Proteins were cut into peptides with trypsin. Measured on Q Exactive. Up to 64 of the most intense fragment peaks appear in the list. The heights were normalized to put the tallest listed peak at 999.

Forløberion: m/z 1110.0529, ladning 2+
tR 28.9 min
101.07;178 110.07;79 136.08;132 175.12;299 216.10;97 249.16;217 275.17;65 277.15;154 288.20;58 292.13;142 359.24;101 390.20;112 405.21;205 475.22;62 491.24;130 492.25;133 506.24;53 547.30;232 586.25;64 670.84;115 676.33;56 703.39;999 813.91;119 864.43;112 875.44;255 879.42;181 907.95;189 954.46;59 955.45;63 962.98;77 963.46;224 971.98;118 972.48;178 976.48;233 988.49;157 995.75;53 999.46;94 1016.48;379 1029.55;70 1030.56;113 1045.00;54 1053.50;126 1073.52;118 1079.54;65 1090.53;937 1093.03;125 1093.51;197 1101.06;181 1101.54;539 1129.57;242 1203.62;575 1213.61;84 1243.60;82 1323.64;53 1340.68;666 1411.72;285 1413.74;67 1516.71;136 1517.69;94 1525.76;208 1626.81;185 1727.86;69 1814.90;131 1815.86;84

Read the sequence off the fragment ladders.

Neutral mass 2218.091 Da (precursor m/z 1110.0529, 2+).

For the y series, read from the C-terminus and start from water plus a proton (19.018):
y1 175.12: +156.10 = R
y2 288.20: +113.08 = L/I
y3 359.24: +71.04 = A
y5 547.30: +188.06 = a gap, perhaps G + M, or S + T
y(n) 703.39: +156.09 = a gap, perhaps R, or G + V
y(n) 875.44: +172.05 = a gap, perhaps D + G
y(n) 976.48: +101.04 = T
y(n) 1090.53: +114.05 = N
y(n) 1203.62: +113.09 = L/I
y(n) 1340.68: +137.06 = H
y(n) 1411.72: +71.04 = A
y(n) 1525.76: +114.04 = N
y(n) 1626.81: +101.05 = T
y(n) 1727.86: +101.05 = T
y(n) 1814.90: +87.04 = S
Gap between the last y ion and the whole peptide (MH+): 404.20 = unidentified residues

With a proton (1.007) as the starting point, the b ladder from the N-terminus reads:
b2 277.15: +276.14 = a gap, perhaps L/I + Y
b3 405.21: +128.06 = Q
b4 492.25: +87.04 = S
b(n) 879.42: +387.17 = unidentified residues
b(n) 1016.48: +137.06 = H
b(n) 1129.57: +113.09 = L/I
b(n) 1243.60: +114.03 = N
b(n) 1516.71: +273.11 = a gap, perhaps C(+71.04) + V, or S + W

Reading, N- to C-terminus: {276.14}QSTTNAHLNT{172.05}{156.09}{188.06}ALR (unresolved stretches are given as masses). Leu and Ile weigh the same, so both are written L.

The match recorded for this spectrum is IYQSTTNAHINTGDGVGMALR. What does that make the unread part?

The gap of 276.14 is IY, calculated 276.147.
The gap of 172.05 is GD, calculated 172.048.
The gap of 156.09 is GV, calculated 156.090.
The gap of 188.06 is GM, calculated 188.062.
The whole peptide comes to 2218.080 Da, against 2218.091 measured.

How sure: 99%
Peak annotations: immonium Q 101.07, immonium H 110.07, immonium Y 136.08, y1 175.12, internal QS 216.10, a2 249.16, b2 277.15, y2 288.20, internal YQ 292.13, y3 359.24, b3 405.21, b4-NH3 475.22, b4 492.25, y5 547.30, y13++ 670.84, b6-H2O 676.33, y7 703.39, y16++ 813.91, y17++ 864.43, y9 875.44, b8 879.42, y18++ 907.95, y19-NH3++ 963.46, y19++ 971.98, y19++ iso1 972.48, y10 976.48, a9 988.49, b9-NH3 999.46, b9 1016.48, y20-NH3++ 1045.00, y20++ 1053.50, y11-NH3 1073.52, y11 1090.53, precursor-NH3++ 1101.54, b10 1129.57, y12 1203.62, b11 1243.60, y13-NH3 1323.64, y13 1340.68, y14 1411.72, b14 1516.71, y15 1525.76, y16 1626.81, y17 1727.86, y18 1814.90